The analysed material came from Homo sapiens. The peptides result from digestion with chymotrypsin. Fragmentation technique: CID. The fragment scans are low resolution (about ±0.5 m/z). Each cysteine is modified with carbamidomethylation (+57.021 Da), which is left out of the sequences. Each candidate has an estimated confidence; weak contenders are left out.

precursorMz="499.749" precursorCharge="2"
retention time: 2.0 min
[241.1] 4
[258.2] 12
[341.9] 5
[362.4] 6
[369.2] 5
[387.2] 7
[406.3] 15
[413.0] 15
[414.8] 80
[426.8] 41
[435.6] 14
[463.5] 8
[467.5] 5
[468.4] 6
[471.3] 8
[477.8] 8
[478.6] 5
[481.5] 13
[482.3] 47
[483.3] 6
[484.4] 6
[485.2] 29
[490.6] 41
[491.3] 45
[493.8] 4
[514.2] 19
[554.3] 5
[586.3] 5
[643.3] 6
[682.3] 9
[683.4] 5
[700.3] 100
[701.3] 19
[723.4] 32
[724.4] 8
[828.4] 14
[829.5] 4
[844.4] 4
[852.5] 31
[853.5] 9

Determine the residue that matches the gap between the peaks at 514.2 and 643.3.
The difference is 129.1, which corresponds to glutamate (E), residue mass 129.0.

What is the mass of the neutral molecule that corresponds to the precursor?
The expression (m/z − 1.00728) × 2 evaluates to 997.483 Da.

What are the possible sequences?
- GLKGETHEQ (99%)

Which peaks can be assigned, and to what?
y(3) 413.0, y(7)^2 414.8, b(8)^2 426.8, y(8)^2 471.3, b(5) 485.2, p-18^2 490.6, y(4) 514.2, b(6) 586.3, y(5) 643.3, y(6)-18 682.3, y(6)-18 isotope 683.4, y(6) 700.3, y(6) isotope 701.3, b(7) 723.4, b(7) isotope 724.4, y(7) 828.4, y(7) isotope 829.5, b(8) 852.5, b(8) isotope 853.5

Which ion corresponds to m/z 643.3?
The peak at m/z 643.3 is the ion y(5), which here means the last 5 residues (ETHEQ), charge 1+.